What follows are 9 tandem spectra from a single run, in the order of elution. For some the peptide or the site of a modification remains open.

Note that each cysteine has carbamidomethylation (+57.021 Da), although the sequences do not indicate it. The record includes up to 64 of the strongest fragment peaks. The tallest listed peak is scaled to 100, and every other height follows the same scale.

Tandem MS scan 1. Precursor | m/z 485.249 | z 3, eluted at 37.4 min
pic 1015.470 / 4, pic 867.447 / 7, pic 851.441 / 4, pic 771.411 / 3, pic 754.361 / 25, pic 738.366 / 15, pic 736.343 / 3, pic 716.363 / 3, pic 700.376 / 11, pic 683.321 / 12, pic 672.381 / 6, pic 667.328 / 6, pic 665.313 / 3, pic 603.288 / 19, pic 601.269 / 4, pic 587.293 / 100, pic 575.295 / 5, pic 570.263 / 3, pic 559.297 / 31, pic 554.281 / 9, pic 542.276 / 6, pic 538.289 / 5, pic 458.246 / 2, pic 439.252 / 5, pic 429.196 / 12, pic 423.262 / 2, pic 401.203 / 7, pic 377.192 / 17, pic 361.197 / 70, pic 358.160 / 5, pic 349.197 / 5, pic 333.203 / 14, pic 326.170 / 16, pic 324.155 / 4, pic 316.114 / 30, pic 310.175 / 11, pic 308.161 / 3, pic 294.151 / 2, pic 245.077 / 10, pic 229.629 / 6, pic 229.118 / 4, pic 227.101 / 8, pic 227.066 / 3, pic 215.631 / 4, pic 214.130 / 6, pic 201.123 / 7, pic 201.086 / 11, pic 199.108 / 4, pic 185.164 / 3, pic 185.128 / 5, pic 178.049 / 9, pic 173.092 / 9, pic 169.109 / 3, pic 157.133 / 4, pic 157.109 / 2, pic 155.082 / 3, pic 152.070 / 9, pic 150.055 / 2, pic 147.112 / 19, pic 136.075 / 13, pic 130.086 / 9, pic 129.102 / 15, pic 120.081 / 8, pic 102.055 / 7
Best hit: unassigned

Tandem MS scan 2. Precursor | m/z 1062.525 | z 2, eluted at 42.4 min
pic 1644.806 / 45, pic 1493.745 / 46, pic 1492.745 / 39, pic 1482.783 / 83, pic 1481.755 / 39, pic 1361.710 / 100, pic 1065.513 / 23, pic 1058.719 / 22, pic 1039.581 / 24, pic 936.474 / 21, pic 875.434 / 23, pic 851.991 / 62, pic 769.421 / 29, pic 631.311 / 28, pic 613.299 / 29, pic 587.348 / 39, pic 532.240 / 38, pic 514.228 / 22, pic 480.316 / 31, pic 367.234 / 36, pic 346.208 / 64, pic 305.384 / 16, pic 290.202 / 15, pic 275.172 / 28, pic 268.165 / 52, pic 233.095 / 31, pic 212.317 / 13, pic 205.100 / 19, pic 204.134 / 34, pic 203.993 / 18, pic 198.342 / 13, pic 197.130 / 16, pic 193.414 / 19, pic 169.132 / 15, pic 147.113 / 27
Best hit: TMLDAVMPAKEAYDAGIAAGK at M+1 (very strong)
Marked peaks: 147.11 is y(1) | 204.13 is y(2) | 275.17 is y(3) | 346.21 is y(4) | 587.35 is y(7) | 936.47 is y(10) | 1065.51 is y(11) | 1361.71 is y(14) | 1492.75 is y(15) | 233.10 is b(2) | 532.24 is b(5) | 631.31 is b(6) | 514.23 is b(5)-H2O | 613.30 is b(6)-H2O | 205.10 is a(2) | 1493.75 is y(15) iso1

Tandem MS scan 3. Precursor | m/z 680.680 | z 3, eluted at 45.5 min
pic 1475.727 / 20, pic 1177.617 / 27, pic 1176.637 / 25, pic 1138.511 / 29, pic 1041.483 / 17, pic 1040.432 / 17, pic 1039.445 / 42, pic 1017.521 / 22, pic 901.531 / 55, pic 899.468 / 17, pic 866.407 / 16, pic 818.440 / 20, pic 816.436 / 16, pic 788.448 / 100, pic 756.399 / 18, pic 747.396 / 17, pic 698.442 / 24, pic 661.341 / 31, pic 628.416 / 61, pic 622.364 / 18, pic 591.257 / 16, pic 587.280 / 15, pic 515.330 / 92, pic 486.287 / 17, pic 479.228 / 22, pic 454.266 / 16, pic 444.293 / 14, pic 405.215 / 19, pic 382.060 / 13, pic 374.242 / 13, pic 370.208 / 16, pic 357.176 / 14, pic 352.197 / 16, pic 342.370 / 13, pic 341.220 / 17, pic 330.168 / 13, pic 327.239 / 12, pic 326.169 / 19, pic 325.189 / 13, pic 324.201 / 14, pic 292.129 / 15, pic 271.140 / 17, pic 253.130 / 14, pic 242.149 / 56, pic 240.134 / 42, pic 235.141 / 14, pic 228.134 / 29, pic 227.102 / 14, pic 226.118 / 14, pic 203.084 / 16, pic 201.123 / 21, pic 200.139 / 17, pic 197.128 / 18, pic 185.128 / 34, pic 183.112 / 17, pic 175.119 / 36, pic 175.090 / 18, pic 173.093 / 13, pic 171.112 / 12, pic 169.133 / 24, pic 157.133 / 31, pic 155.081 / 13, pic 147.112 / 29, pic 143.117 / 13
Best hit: MAETEKYDAVICLGAVIR at M+1 (strong)
Marked peaks: 175.12 is y(1) | 515.33 is y(5) | 628.42 is y(6) | 788.45 is y(7) | 901.53 is y(8) | 203.08 is b(2) | 1039.45 is b(9) | 1138.51 is b(10) | 175.09 is a(2) | 228.13 is int GAV | 242.15 is int LGA | 341.22 is int LGAV

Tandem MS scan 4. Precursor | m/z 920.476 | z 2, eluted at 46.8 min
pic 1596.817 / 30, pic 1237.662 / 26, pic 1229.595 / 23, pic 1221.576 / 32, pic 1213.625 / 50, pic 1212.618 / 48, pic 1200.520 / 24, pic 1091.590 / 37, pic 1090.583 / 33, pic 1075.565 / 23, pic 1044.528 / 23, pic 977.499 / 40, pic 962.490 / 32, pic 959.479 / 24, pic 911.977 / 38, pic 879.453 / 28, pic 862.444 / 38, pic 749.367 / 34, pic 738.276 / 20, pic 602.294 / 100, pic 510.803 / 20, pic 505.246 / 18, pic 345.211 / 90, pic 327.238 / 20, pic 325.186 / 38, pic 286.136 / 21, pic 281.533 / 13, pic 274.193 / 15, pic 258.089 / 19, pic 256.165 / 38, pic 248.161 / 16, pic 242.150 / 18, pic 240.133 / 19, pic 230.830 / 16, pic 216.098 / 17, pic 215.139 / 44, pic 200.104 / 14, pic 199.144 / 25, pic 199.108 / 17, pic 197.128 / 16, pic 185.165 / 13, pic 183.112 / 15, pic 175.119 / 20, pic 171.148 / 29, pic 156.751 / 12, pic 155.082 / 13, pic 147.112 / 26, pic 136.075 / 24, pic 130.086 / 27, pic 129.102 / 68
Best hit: EIGDLVHNVIFPCPTK at M+1 (very strong)
Marked peaks: 147.11 is y(1) | 248.16 is y(2) | 345.21 is y(3) | 505.25 is y(4) | 602.29 is y(5) | 749.37 is y(6) | 862.44 is y(7) | 1075.57 is y(9) | 1212.62 is y(10) | 1596.82 is y(14) | 977.50 is b(9) | 1090.58 is b(10) | 1237.66 is b(11) | 129.10 is y(1)-H2O | 130.09 is y(1)-NH3 | 959.48 is b(9)-H2O | 215.14 is a(2) | 199.11 is int PT | 258.09 is int PC | 1091.59 is b(10) iso1 | 1213.63 is y(10) iso1

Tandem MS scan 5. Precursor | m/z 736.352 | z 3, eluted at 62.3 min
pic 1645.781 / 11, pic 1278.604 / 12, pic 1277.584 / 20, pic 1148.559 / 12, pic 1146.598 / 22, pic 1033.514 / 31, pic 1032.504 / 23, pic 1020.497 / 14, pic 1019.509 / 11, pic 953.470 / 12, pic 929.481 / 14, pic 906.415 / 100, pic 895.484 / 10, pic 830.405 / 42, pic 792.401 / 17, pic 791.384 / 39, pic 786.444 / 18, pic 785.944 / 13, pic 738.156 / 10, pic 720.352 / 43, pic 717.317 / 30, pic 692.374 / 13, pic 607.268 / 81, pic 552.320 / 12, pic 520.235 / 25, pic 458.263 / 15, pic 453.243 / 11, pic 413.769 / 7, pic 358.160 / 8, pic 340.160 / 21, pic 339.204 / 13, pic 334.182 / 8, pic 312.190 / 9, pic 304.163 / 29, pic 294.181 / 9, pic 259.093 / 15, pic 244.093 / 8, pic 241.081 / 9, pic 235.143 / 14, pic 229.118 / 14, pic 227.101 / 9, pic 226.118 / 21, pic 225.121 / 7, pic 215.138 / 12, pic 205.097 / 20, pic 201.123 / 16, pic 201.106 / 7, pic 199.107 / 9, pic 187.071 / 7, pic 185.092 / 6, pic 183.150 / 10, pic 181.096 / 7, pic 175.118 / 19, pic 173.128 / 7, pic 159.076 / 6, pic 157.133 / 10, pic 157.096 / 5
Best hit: VYDPQNLVEEIDALSSEER at M+1 (very strong)
Marked peaks: 175.12 is y(1) | 304.16 is y(2) | 520.24 is y(4) | 607.27 is y(5) | 720.35 is y(6) | 791.38 is y(7) | 906.42 is y(8) | 1019.51 is y(9) | 1148.56 is y(10) | 1277.58 is y(11) | 717.32 is b(6) | 830.41 is b(7) | 929.48 is b(8) | 235.14 is a(2) | 159.08 is int DA-CO | 173.13 is int LS-CO | 187.07 is int DA | 201.12 is int LS | 226.12 is int PQ | 229.12 is int VE | 241.08 is int EE-H2O | 259.09 is int EE | 340.16 is int PQN | 358.16 is int VEE | 453.24 is int PQNL

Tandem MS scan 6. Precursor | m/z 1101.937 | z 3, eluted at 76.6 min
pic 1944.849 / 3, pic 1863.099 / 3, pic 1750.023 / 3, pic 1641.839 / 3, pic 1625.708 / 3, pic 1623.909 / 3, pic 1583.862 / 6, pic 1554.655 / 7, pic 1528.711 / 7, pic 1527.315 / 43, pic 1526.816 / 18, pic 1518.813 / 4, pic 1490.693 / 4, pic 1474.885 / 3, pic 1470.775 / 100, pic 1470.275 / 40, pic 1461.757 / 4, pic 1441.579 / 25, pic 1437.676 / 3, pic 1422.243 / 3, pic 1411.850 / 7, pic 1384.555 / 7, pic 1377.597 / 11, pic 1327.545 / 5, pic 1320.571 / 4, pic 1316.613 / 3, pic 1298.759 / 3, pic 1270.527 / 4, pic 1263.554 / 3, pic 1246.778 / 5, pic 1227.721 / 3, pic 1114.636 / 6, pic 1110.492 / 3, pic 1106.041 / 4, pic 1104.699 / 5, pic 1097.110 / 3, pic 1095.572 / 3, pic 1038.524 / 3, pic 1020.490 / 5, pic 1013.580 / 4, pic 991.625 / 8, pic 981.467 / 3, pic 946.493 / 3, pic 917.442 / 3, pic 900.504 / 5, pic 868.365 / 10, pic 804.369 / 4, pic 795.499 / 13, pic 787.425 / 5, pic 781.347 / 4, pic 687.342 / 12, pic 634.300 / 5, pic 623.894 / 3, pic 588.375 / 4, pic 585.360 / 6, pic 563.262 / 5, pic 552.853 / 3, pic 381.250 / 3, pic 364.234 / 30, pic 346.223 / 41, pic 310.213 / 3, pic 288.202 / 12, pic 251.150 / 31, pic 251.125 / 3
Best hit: HIIPFMLEELREGNPDIAITLLVATGFHR at M+1 (strong)
Marked peaks: 787.43 is y(7) | 900.50 is y(8) | 1013.58 is y(9) | 1114.64 is y(10) | 1227.72 is y(11) | 1298.76 is y(12) | 1411.85 is y(13) | 1623.91 is y(15) | 1097.11 is y(20)++ | 1470.28 is y(26)++ | 1526.82 is y(27)++ | 251.15 is b(2) | 364.23 is b(3) | 1038.52 is b(18)++ | 1461.76 is y(26)-NH3++ | 346.22 is b(3)-H2O | 1470.78 is y(26)++ iso1 | 1527.32 is y(27)++ iso1

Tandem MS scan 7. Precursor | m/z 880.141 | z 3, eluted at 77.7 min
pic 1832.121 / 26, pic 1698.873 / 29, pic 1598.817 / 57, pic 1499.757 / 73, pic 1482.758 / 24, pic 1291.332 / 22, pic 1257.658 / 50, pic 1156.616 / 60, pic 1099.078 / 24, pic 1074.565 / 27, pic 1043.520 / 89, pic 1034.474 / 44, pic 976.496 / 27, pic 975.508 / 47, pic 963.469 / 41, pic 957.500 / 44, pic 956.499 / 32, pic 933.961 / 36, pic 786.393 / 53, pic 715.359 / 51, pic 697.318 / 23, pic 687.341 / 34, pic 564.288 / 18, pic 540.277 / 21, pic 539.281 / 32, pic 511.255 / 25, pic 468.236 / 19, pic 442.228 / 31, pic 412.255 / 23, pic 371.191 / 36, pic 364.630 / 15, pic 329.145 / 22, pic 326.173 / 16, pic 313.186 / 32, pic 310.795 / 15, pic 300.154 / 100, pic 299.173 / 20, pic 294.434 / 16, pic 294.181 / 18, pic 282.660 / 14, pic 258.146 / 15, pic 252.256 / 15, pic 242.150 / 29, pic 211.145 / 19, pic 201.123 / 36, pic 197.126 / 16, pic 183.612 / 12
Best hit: ADIAASVLQAVVNQTISGLACGHTIK at M+1 (strong)
Marked peaks: 715.36 is y(6) | 786.39 is y(7) | 956.50 is y(9) | 1043.52 is y(10) | 1156.62 is y(11) | 1257.66 is y(12) | 1499.76 is y(14) | 1598.82 is y(15) | 300.15 is b(3) | 371.19 is b(4) | 442.23 is b(5) | 1482.76 is y(14)-NH3 | 511.26 is b(6)-H2O | 201.12 is int IS | 242.15 is int LQ | 258.15 is int ASV | 299.17 is int QAV | 313.19 is int LQA | 412.26 is int VLQA | 957.50 is y(9) iso1

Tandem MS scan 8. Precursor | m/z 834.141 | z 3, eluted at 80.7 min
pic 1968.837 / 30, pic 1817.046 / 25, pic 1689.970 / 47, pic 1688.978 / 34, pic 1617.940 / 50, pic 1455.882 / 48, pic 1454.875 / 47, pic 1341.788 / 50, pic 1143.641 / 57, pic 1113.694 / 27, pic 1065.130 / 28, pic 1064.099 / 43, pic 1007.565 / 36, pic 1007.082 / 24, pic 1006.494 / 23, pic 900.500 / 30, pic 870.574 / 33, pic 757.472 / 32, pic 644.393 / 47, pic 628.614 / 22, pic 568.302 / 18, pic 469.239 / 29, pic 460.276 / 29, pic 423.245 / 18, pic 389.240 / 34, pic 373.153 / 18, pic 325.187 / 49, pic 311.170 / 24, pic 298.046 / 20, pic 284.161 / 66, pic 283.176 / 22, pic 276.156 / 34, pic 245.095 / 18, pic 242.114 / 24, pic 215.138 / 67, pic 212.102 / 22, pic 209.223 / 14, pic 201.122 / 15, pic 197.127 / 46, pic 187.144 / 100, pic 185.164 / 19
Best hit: ITSAGGPVQAYLDIDKIIALALEK at M+1 (very strong)
Marked peaks: 276.16 is y(2) | 389.24 is y(3) | 460.28 is y(4) | 644.39 is y(6) | 757.47 is y(7) | 870.57 is y(8) | 1113.69 is y(10) | 1341.79 is y(12) | 1454.88 is y(13) | 1617.94 is y(14) | 1688.98 is y(15) | 1817.05 is y(16) | 1007.08 is y(18)++ | 1064.10 is y(20)++ | 215.14 is b(2) | 900.50 is y(16)-NH3++ | 197.13 is b(2)-H2O | 284.16 is b(3)-H2O | 469.24 is b(6)-H2O | 187.14 is a(2) | 212.10 is int GGP | 311.17 is int GGPV | 325.19 is int PVQ | 1455.88 is y(13) iso1 | 1689.97 is y(15) iso1

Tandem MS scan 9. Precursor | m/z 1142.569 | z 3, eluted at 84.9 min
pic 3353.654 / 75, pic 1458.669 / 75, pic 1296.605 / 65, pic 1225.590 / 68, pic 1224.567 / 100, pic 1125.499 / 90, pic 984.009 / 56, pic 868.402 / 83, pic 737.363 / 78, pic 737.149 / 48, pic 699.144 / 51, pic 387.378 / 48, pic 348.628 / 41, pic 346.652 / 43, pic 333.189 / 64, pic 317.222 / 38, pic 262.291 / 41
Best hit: AVANIAGPIADAVIGMDASDIYAVDAAMFAADGTR at M+2 (weak)
Marked peaks: 333.19 is y(3) | 737.36 is y(7) | 868.40 is y(8) | 1125.50 is y(11) | 1224.57 is y(12) | 1458.67 is y(14)

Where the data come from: Species in the dataset: Anaerostipes caccae and Pseudoramibacter alactolyticus. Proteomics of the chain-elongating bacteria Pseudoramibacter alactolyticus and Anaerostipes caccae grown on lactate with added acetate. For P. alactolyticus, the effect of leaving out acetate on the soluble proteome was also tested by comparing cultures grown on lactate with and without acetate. Recorded for this sample: material: cells; time: mid-exponential phase. Digest: trypsin. Tandem mass spectra were obtained on Q Exactive by means of HCD fragmentation.